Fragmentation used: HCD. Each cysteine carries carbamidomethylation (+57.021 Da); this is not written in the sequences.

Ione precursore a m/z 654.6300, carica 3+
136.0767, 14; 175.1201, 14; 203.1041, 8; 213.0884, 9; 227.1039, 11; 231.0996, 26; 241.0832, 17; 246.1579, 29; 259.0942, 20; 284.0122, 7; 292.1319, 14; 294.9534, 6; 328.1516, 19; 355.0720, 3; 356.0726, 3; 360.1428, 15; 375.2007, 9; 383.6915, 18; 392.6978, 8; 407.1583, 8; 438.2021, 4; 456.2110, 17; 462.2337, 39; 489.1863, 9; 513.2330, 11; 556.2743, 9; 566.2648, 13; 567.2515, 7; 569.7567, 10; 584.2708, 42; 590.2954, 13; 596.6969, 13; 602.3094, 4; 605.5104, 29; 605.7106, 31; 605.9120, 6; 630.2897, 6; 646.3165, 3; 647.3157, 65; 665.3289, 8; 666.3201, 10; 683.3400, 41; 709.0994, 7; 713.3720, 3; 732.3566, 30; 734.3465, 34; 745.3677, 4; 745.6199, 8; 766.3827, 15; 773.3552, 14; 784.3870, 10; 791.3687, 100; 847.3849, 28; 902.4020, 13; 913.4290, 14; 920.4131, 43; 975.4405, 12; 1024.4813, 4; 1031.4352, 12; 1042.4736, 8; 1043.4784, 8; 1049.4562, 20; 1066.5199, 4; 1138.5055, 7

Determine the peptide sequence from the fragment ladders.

A neutral mass of 1960.868 Da follows from the precursor at m/z 654.6300 with charge 3+.

y series | from C-terminus | start H2O + H+ (19.018):
y1 175.1201: +156.1023 = R
y2 246.1579: +71.0378 = A
y3 375.2007: +129.0428 = E
y4 462.2337: +87.0330 = S
y5 590.2954: +128.0617 = Q
y6 647.3157: +57.0203 = G
y7 734.3465: +87.0308 = S
y8 791.3687: +57.0222 = G
y9 920.4131: +129.0444 = E
y10 1049.4562: +129.0431 = E
From the last y ion to the intact peptide (MH+): 912.42 = a gap, left open

b ions in order from the N-terminus, measured from a proton (1.007):
b2 227.1039: +226.0966 = maybe E + P; order not shown
b3 328.1516: +101.0477 = T
b4 456.2110: +128.0594 = Q
b5 513.2330: +57.0220 = G
b6 584.2708: +71.0378 = A
b7 683.3400: +99.0692 = V
b8 784.3870: +101.0470 = T
b9 913.4290: +129.0420 = E
b10 1042.4736: +129.0446 = E

What the steps support is (226.0966 Da)TQGAVTEEEGSGQSEAR; they leave the rest open.

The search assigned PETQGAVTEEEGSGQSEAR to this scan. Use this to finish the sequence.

PE accounts for the 226.0966 gap (calc. 226.095).
Calculated mass 1960.861 Da; observed 1960.868 Da.

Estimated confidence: almost certain
Ion assignments:
mz,ion
175.1201,y1
246.1579,y2
375.2007,y3
462.2337,y4
590.2954,y5
647.3157,y6
734.3465,y7
791.3687,y8
920.4131,y9
1049.4562,y10
227.1039,b2
328.1516,b3
456.2110,b4
513.2330,b5
584.2708,b6
683.3400,b7
784.3870,b8
913.4290,b9
1042.4736,b10
630.2897,y6-NH3
773.3552,y8-H2O
902.4020,y9-H2O
1031.4352,y10-H2O
438.2021,b4-H2O
566.2648,b6-H2O
665.3289,b7-H2O
766.3827,b8-H2O
556.2743,a6
203.1041,internal ET-CO
213.0884,internal ET-H2O
231.0996,internal ET
241.0832,internal EE-H2O
259.0942,internal EE
360.1428,internal TEE
489.1863,internal TEEE
1043.4784,b10 13C